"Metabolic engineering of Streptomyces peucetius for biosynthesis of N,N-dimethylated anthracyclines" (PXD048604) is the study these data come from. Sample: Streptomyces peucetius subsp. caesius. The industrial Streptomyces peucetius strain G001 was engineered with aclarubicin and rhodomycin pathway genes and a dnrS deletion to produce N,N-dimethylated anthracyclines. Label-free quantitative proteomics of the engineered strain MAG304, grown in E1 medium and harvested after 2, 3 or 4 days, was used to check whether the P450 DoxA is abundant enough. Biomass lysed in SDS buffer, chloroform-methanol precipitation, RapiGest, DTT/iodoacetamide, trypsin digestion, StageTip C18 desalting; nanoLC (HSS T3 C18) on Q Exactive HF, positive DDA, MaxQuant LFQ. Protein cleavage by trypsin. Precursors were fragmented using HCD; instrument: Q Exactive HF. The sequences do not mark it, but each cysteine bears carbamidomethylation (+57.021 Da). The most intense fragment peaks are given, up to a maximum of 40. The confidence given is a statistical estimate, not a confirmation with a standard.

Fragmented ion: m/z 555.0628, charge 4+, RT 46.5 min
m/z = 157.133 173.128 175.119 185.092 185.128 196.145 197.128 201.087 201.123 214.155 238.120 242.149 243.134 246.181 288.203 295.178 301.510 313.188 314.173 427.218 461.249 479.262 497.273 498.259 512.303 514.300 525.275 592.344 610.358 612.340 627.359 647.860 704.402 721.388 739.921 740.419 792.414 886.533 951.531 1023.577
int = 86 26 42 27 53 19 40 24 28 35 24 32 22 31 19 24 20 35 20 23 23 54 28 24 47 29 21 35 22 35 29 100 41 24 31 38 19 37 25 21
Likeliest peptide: QIAPSLEAIAAEHGDKIQVVK [near certain]
Modifications: none; Formula: C98H165N27O31; Error: +2.5 ppm; Cleavages seen: 12 of 20; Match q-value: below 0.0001; Taxon: Streptomyces peucetius
Matched peaks:
- internal IA-CO, 157.13
- y3 2+, 173.13
- internal PS, 185.09
- internal IA, 185.13
- internal EA, 201.09
- internal SL, 201.12
- a2, 214.16
- b2, 242.15
- internal LE, 243.13
- y2, 246.18
- b3-H2O, 295.18
- b3, 313.19
- internal LEA, 314.17
- internal PSLE, 427.22
- b5-H2O, 479.26
- b5, 497.27
- internal PSLEA, 498.26
- y9 2+, 512.30
- b6-H2O, 592.34
- b6, 610.36
- y11 2+, 612.34
- y12 2+, 647.86
- y13 2+, 704.40
- b7-H2O, 721.39
- y14 2+, 739.92
- y14 2+ isotope, 740.42
- y8, 886.53